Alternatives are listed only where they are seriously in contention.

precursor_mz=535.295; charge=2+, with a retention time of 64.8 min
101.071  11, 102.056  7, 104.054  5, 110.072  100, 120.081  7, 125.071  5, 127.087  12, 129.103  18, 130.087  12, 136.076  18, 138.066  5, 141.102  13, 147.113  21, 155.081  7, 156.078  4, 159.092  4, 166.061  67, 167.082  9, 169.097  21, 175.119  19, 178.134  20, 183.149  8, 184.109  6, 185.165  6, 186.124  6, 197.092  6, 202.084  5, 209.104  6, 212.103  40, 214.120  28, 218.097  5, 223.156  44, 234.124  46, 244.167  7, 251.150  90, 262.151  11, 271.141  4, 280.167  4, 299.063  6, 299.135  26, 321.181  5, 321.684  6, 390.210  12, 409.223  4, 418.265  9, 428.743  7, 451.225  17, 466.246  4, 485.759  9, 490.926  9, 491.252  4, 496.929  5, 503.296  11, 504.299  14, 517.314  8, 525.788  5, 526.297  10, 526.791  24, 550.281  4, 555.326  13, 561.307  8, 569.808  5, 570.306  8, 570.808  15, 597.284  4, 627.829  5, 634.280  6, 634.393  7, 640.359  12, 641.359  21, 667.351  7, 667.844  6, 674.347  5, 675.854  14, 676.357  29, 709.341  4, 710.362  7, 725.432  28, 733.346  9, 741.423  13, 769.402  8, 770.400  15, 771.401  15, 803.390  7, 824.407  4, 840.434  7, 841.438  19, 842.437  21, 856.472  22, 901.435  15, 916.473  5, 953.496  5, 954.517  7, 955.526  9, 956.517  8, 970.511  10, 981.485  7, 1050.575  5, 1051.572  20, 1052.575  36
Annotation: y1 +K = 147.113 | y4 +SAL = 418.265 | y5 +H = 555.326 | y7 +GI = 725.432 | y8 +M = 856.472 | y8(2+) = 428.743 | y9 +N = 970.511 | y9(2+) = 485.759 | b2 +VN = 214.120 | y1-H2O = 129.103 | y1-NH3 = 130.087 | y9-NH3 = 953.496 | b2-NH3 = 197.092 | a2 = 186.124 | prec-H2O(2+) = 526.297 | prec-NH3(2+) = 526.791 | IHSA internal = 409.223 | imm M = 104.054 | imm H = 110.072
Top candidate: VNMGIHSALK, 99%
Mods: none
Chemical formula: C46H80N14O13S
Bond coverage: 6 of 9
Protein match: Family with sequence similarity 91 member A1 (FAM91A1, A0A8V0XT61)
Position in protein: 633-642

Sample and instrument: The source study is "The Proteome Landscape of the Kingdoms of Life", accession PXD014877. Conditions of this sample: organism: Gallus gallus; fraction: high-pH fraction 7. Enzyme used for proteolysis: trypsin. The fragmentation method was HCD, and the measurements were made on Q Exactive.